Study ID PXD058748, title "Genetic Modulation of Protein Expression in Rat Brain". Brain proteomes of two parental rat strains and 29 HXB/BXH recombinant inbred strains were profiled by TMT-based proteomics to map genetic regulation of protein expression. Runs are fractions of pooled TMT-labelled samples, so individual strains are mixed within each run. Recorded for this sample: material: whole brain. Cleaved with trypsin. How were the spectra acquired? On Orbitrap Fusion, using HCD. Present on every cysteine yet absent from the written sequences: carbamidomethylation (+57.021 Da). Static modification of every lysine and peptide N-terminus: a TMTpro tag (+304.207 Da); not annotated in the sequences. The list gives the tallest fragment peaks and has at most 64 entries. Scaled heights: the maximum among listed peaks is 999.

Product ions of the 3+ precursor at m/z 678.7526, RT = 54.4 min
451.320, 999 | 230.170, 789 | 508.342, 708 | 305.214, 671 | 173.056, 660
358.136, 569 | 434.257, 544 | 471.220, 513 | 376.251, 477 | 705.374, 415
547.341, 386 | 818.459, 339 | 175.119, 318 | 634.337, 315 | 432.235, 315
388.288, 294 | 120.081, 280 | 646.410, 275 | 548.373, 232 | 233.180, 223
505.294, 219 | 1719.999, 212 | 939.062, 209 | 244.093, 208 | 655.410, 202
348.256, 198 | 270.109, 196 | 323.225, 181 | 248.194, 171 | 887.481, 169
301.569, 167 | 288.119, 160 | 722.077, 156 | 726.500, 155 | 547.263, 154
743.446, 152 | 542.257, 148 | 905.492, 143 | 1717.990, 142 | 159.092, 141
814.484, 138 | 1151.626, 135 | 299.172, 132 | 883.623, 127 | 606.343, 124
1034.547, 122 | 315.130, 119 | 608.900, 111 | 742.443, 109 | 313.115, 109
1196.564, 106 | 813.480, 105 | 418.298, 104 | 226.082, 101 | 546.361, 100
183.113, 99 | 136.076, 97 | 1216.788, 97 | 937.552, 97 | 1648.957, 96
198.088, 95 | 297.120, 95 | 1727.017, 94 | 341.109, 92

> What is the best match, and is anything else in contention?
AEEALSFVKK - almost certain

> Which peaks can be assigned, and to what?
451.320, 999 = y1 | 230.170, 789 = unassigned | 508.342, 708 = unassigned | 305.214, 671 = cleaved tag | 173.056, 660 = unassigned
358.136, 569 = unassigned | 434.257, 544 = unassigned | 471.220, 513 = unassigned | 376.251, 477 = b1 | 705.374, 415 = b4
547.341, 386 = unassigned | 818.459, 339 = b5 | 175.119, 318 = unassigned | 634.337, 315 = b3 | 432.235, 315 = unassigned
388.288, 294 = unassigned | 120.081, 280 = imm F | 646.410, 275 = unassigned | 548.373, 232 = unassigned | 233.180, 223 = unassigned
505.294, 219 = b2 | 1719.999, 212 = unassigned | 939.062, 209 = unassigned | 244.093, 208 = unassigned | 655.410, 202 = unassigned
348.256, 198 = a1 | 270.109, 196 = unassigned | 323.225, 181 = unassigned | 248.194, 171 = unassigned | 887.481, 169 = b6-H2O
301.569, 167 = unassigned | 288.119, 160 = unassigned | 722.077, 156 = unassigned | 726.500, 155 = unassigned | 547.263, 154 = unassigned
743.446, 152 = unassigned | 542.257, 148 = unassigned | 905.492, 143 = b6 | 1717.990, 142 = unassigned | 159.092, 141 = unassigned
814.484, 138 = unassigned | 1151.626, 135 = b8 | 299.172, 132 = unassigned | 883.623, 127 = y2 | 606.343, 124 = a3
1034.547, 122 = b7-H2O | 315.130, 119 = unassigned | 608.900, 111 = y5(2+) | 742.443, 109 = unassigned | 313.115, 109 = unassigned
1196.564, 106 = unassigned | 813.480, 105 = unassigned | 418.298, 104 = unassigned | 226.082, 101 = unassigned | 546.361, 100 = unassigned
183.113, 99 = unassigned | 136.076, 97 = unassigned | 1216.788, 97 = y5 | 937.552, 97 = unassigned | 1648.957, 96 = unassigned
198.088, 95 = unassigned | 297.120, 95 = unassigned | 1727.017, 94 = unassigned | 341.109, 92 = unassigned